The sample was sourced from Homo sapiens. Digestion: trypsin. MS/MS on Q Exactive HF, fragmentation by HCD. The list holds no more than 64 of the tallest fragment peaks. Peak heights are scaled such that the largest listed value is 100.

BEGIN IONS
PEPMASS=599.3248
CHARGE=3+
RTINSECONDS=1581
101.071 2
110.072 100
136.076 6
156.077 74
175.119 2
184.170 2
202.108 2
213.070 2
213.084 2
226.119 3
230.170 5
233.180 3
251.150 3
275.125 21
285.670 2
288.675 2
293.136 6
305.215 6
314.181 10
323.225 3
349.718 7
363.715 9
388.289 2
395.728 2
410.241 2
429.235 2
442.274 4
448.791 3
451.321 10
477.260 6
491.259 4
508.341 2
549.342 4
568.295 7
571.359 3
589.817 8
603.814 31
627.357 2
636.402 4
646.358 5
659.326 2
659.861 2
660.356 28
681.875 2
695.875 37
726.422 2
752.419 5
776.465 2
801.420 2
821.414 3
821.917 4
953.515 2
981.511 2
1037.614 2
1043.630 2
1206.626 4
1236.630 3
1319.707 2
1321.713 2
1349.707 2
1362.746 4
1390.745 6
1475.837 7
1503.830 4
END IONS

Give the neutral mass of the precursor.
In daltons, 1794.953, from (m/z − 1.00728) × 3.

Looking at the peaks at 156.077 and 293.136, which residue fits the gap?
For a gap of 137.059, the match is histidine (H), with residue mass 137.059.

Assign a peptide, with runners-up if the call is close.
[TMTpro]-RDQNYPGAIAIHH 99%

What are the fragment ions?
- 156.077: y1
- 293.136: y2
- 477.260: y4
- 288.675: b2 2+
- 981.511: b5
- 491.259: b5 2+
- 568.295: b7 2+
- 1206.626: b8
- 603.814: b8 2+
- 1319.707: b9
- 660.356: b9 2+
- 1390.745: b10
- 695.875: b10 2+
- 1503.830: b11
- 752.419: b11 2+
- 275.125: y2-H2O
- 659.326: y12-H2O 2+
- 801.420: b4-NH3
- 953.515: a5
- 1362.746: a10
- 1475.837: a11
- 226.119: internal PGA
- 251.150: internal IH
- 410.241: internal PGAIA
- 101.071: imm Q
- 110.072: imm H
- 136.076: imm Y
- 305.215: cleaved tag

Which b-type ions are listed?
b2, b5, b7, b8, b9, b10 and b11.